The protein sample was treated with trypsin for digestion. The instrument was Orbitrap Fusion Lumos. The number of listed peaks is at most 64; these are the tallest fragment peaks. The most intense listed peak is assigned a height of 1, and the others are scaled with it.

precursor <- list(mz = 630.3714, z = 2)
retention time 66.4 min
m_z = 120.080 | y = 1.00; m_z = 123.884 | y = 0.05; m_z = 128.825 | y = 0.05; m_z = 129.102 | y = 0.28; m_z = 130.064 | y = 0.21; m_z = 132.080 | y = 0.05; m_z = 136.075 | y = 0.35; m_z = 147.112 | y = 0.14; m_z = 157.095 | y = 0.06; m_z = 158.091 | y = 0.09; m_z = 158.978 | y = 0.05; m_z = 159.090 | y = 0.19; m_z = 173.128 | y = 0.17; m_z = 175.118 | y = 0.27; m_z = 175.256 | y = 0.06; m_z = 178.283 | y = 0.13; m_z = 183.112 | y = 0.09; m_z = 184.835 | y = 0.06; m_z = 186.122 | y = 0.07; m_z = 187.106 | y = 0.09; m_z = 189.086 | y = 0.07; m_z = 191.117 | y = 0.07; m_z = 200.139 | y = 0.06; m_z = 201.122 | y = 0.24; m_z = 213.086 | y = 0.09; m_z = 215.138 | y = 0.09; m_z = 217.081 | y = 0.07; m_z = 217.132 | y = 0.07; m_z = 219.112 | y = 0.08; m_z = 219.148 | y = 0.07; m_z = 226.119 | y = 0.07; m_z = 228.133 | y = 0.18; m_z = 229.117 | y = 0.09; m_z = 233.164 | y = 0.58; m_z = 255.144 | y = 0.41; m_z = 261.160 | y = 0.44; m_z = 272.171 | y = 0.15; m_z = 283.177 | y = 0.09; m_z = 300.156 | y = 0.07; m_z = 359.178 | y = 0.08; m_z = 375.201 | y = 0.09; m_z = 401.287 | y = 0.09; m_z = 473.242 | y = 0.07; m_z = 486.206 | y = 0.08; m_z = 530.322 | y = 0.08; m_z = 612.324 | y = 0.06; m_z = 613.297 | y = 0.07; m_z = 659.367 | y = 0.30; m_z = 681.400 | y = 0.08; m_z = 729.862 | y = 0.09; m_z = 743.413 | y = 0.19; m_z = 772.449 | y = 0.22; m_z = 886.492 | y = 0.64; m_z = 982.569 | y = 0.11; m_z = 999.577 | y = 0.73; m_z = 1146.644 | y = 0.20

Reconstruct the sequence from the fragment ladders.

The precursor, m/z 630.3714 with charge state 2+, has neutral mass 1258.728 Da.

y series from the C-terminal end, starting value H2O + H+ (19.018):
y1 175.118: +156.100 = R
y3 401.287: +226.169 = tentatively L/I + L/I
y4 530.322: +129.035 = E
y5 659.367: +129.045 = E
y6 772.449: +113.082 = L/I
y7 886.492: +114.043 = N
y8 999.577: +113.085 = L/I
y9 1146.644: +147.067 = F
Intact peptide (MH+) less the final y ion: 113.09 = L/I

These singly charged ions give only part of the sequence: LFLNLEE[gap 226.169]R. L = Leu or Ile.

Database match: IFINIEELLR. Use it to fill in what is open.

The gap of 226.169 is LL, calculated 226.168.
The whole peptide comes to 1258.729 Da, against 1258.728 measured.

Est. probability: 0.99
Fragment ions: 175.12 y1, 401.29 y3, 530.32 y4, 659.37 y5, 772.45 y6, 886.49 y7, 999.58 y8, 1146.64 y9, 261.16 b2, 158.09 y1-NH3, 233.16 a2, 200.14 internal IN-CO, 228.13 internal IN, 375.20 internal FIN, 120.08 imm F